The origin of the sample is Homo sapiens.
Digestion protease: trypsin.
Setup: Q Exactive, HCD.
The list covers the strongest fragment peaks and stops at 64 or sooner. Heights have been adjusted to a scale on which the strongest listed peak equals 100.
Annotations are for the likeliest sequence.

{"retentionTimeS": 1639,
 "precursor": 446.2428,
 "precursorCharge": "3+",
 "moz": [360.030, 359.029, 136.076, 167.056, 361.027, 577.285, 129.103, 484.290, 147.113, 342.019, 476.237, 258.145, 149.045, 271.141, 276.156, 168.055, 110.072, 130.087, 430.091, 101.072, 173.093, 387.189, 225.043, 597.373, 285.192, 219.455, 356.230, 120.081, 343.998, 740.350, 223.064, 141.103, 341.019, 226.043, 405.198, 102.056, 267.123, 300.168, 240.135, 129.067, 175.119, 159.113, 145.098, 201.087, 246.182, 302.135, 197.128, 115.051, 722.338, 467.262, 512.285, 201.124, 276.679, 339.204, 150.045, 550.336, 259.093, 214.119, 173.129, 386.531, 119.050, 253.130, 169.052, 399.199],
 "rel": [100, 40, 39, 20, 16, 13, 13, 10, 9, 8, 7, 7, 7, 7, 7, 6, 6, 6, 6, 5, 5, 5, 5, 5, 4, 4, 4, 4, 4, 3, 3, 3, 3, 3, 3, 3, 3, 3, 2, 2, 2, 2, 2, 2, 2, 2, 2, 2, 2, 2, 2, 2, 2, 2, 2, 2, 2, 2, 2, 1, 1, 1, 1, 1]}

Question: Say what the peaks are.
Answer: 147.113 is y1, 276.156 is y2, 405.198 is y3, 476.237 is y4, 577.285 is y5, 740.350 is y6, 356.230 is b2, 484.290 is b3, 597.373 is b4, 129.103 is y1-H2O, 130.087 is y1-NH3, 258.145 is y2-H2O, 387.189 is y3-H2O, 722.338 is y6-H2O, 339.204 is b2-NH3, 467.262 is b3-NH3, 302.135 is TAE internal, 101.072 is imm. Q, 102.056 is imm. E, 136.076 is imm. Y

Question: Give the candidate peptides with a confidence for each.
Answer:
1. LK(gg)QIYTAEEK: 0.99

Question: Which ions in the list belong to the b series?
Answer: b2, b3 and b4.

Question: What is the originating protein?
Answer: Structural maintenance of chromosomes protein 5 (SMC5, Q8IY18), residues 609 to 618.

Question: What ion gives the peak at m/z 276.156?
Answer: mz=276.156; ion=y2; description=the last 2 residues (EK), charge 1+

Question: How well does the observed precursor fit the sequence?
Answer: By calculation the m/z is 446.2418, which means an error of +2.3 ppm.